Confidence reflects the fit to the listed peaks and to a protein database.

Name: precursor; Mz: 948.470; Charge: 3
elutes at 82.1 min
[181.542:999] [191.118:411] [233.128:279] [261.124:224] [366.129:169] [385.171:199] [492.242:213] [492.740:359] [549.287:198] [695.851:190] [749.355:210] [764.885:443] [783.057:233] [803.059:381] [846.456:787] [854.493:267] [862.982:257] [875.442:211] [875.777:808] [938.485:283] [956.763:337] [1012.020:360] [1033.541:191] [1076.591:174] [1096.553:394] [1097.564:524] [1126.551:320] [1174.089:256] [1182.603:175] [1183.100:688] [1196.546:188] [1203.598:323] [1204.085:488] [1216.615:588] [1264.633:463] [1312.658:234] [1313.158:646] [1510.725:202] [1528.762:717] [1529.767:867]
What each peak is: y5 = 549.287; y8 = 846.456; y11 = 1216.615; y15 = 1528.762; y15(2+) = 764.885; y18(2+) = 938.485; y19(2+) = 1012.020; y23(2+) = 1183.100; y24(2+) = 1264.633; y25(2+) = 1313.158; y25(3+) = 875.777; y23-H2O(2+) = 1174.089; a2 = 191.118; y15 13C = 1529.767
Likeliest peptide: AFPYGN[Deamidated]VAFPHLPGSAPSWPSLVDTSK
Est. probability: 0.35
Alternatives: n/a
Observed mass: 2842.388 Da

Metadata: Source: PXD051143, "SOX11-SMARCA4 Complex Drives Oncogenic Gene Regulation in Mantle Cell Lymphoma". The sample was sourced from Homo sapiens. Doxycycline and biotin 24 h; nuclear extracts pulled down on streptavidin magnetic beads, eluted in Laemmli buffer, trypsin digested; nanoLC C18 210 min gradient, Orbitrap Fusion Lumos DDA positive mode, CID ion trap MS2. Recorded for this sample: strain: JVM2; material: nuclear protein extract; genotype: BioID2 only (control); treatment: doxycycline 0.1 ug/mL and biotin 50 uM; time: 24 h; extract: streptavidin pull-down of biotinylated proteins. The protein sample was treated with trypsin for digestion. Fragmentation: HCD; instrument: Orbitrap Fusion Lumos.